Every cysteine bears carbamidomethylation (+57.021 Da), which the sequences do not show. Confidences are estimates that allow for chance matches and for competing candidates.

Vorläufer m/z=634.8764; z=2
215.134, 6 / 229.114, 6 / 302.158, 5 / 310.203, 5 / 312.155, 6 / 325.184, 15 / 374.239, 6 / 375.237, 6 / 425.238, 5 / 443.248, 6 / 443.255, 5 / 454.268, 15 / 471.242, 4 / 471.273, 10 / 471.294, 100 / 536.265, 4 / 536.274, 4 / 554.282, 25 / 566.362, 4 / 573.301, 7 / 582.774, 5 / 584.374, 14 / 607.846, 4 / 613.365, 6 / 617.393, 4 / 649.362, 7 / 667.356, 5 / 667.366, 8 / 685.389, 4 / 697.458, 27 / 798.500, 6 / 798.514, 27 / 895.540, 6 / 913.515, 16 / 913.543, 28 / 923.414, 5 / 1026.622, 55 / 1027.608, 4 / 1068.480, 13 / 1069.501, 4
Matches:
1) EILDTLIPNLK | almost certain
Modified residues: none
Chemical formula: C58H101N13O18
Precursor error: -0.4 ppm
Taxon: Candidatus Lokiarchaeum
Measured neutral mass: 1267.738 Da
Stretches of unproven order: E1-I2, N9-K11
What each peak is: 374.239 [y_3], 443.248 [a_4], 454.268 [y_4-NH3], 471.242 [b_4], 471.294 [y_4], 554.282 [b_5-H2O], 584.374 [y_5], 667.366 [b_6-H2O], 685.389 [b_6], 697.458 [y_6], 798.514 [y_7], 895.540 [y_8-H2O], 913.543 [y_8], 1026.622 [y_9]

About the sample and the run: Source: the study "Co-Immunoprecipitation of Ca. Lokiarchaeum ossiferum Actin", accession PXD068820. The sample derives from Candidatus Lokiarchaeum ossiferum. Conditions of this sample: material: formaldehyde-crosslinked cell lysate; treatment: anti-Lokiactin antibody pull-down; extract: immunoprecipitation, on-bead digest. Digestion protease: trypsin. Spectra from timsTOF HT.